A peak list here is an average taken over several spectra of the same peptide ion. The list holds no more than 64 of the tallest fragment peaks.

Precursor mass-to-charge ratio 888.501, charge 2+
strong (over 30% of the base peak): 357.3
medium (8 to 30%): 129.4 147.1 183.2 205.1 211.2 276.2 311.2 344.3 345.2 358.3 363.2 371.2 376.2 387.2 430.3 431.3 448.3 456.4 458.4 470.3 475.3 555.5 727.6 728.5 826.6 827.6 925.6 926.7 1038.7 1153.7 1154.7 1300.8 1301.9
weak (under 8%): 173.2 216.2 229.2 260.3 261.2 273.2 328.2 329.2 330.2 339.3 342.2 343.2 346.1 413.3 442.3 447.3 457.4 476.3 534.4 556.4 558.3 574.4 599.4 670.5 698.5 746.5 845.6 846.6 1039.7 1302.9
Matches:
1. FGASIFDLVVGDVVPLK - 0.99
Explained intensity: 65%; Bonds covered: 15 of 16
Matched peaks: 147.1: y(1); 205.1: b(2); 260.3: y(2); 276.2: b(3); 339.3: y(3)-18; 345.2: b(4)-18; 357.3: y(3); 358.3: y(3) 13C; 363.2: b(4); 448.3: a(5); 456.4: y(4); 457.4: y(4) 13C; 458.4: b(5)-18; 476.3: b(5); 555.5: y(5); 556.4: y(5) 13C; 670.5: y(6); 698.5: y(13)-18^2; 727.6: y(7); 728.5: y(7) 13C; 826.6: y(8); 925.6: y(9); 926.7: y(9) 13C; 1038.7: y(10); 1039.7: y(10) 13C; 1153.7: y(11); 1154.7: y(11) 13C; 1300.8: y(12); 1301.9: y(12) 13C

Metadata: The biological material was derived from Zea mays. Fragmentation: HCD. MS2 resolution: low (0.5 m/z tolerance).